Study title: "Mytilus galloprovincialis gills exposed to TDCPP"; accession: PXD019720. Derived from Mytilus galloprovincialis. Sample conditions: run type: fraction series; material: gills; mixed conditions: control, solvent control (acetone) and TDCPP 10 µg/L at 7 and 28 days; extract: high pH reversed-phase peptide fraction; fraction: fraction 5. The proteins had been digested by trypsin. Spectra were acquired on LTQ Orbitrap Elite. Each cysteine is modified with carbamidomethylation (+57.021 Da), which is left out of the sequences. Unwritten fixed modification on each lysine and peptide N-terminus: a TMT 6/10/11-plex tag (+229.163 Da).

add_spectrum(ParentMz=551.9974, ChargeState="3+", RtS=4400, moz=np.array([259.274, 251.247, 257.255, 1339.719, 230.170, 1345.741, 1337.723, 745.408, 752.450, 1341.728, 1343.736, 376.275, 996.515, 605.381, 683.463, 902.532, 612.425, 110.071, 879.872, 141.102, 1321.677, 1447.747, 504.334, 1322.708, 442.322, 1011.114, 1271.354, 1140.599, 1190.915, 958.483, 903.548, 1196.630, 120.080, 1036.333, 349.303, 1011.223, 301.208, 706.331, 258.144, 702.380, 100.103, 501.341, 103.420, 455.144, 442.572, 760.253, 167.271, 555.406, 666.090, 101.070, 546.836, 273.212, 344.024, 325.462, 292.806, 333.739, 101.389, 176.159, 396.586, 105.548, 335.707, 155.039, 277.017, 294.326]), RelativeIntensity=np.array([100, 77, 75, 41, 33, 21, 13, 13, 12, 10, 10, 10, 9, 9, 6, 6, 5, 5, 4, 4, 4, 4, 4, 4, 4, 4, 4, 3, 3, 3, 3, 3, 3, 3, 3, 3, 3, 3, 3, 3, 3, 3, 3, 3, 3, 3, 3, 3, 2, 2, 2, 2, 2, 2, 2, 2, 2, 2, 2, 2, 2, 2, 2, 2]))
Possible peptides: {"AKEDFTQK": "90%"}
Modified residues: only the fixed ones | Calculated monoisotopic mass: 1652.9706 Da | Matched intensity: 16% | Backbone bonds with an ion: 6 of 7 | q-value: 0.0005 | Protein match: cAMP-dependent protein kinase (MGAL_10B009927, A0A8B6GI48) | Position in protein: 87-94
What each peak is: immonium Q (101.07); immonium F (120.08); cleaved tag (230.17); a1 (273.21); b1 (301.21); y1 (376.28); y2 (504.33); y3 (605.38); y4 (752.45); b4 (902.53); y6 (996.52)